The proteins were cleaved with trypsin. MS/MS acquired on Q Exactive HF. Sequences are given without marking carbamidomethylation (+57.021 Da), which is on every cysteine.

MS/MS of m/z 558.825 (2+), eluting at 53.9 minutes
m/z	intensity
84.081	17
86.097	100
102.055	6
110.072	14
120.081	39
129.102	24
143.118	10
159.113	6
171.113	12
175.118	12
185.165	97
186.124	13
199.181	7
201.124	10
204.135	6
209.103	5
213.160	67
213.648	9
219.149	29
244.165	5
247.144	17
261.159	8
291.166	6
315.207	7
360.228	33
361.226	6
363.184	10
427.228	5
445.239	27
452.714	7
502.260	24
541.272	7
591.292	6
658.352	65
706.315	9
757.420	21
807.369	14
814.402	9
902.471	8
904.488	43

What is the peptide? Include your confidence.
VIFVVGGPGSGK
Posterior probability: 0.99
Lower-ranked matches: none in contention

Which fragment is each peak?
204.14 y2
291.17 y3
445.24 y5
502.26 y6
658.35 y8
757.42 y9
904.49 y10
213.16 b2
360.23 b3
129.10 y1-H2O
186.12 y2-H2O
427.23 y5-H2O
541.27 y7-H2O
185.17 a2
219.15 int(FV-CO)
247.14 int(FV)
261.16 int(IF)
84.08 imm. K-NH3
86.10 imm. L/I
120.08 imm. F
Probable co-eluting peptide: LVPTDLDGMR [z=2] - y1 175.12, y3 363.18, y5 591.29, y6 706.32, y7 807.37